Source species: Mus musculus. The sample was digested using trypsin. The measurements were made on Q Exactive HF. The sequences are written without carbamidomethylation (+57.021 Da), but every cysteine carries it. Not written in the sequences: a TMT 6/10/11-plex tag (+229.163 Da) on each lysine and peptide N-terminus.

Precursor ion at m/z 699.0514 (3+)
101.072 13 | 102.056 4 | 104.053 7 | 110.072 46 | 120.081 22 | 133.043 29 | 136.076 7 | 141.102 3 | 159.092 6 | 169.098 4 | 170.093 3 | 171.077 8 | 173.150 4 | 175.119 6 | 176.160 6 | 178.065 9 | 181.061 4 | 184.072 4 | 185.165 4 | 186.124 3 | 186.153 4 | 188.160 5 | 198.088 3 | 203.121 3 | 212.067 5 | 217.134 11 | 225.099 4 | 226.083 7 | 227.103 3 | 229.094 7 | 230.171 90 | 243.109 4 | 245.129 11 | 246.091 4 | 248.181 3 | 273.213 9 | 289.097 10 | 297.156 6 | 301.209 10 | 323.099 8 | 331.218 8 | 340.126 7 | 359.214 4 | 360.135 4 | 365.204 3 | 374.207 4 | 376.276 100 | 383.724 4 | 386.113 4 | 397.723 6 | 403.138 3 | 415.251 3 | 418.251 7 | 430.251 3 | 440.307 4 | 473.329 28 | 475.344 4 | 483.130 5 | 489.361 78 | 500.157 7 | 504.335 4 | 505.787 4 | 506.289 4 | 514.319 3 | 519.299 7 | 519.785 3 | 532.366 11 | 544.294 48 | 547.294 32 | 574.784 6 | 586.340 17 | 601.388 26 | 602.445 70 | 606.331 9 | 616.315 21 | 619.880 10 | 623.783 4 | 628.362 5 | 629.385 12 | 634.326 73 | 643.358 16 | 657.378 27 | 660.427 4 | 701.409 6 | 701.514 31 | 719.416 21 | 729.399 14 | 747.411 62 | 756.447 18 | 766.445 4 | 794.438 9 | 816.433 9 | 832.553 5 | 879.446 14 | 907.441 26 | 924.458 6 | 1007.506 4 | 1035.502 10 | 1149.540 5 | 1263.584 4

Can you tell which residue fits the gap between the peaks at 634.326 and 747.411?
Taking the difference yields 113.085, in agreement with leucine or isoleucine (L/I), residue mass 113.084.

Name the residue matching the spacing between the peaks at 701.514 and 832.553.
With a residue mass of 131.040, methionine (M) matches the gap of 131.039.

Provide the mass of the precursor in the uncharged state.
2094.132 Da, calculated as (m/z − 1.00728) × 3.

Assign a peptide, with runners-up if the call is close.
TSESLCQNNMVILK, probability 0.99

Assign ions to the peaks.
376.276 y(1), 489.361 y(2), 602.445 y(3), 701.514 y(4), 832.553 y(5), 331.218 b(1), 418.251 b(2), 547.294 b(3), 634.326 b(4), 747.411 b(5), 907.441 b(6), 1035.502 b(7), 1149.540 b(8), 1263.584 b(9), 586.340 y(8)-NH3^2+, 616.315 b(4)-H2O, 729.399 b(5)-H2O, 519.299 a(3), 606.331 a(4), 719.416 a(5), 879.446 a(6), 1007.506 a(7), 229.094 internal NN, 243.109 internal QN, 246.091 internal NM, 289.097 internal CQ, 360.135 internal NNM, 403.138 internal CQN, 101.072 imm. Q, 102.056 imm. E, 104.053 imm. M, 133.043 imm. C(cam), 230.171 intact tag

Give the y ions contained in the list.
y1, y2, y3, y4 and y5.

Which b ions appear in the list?
b1, b2, b3, b4, b5, b6, b7, b8 and b9.

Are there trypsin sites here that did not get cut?
Missed sites: 0.

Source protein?
Exportin-1 (Xpo1, Q6P5F9), residues 159 to 172.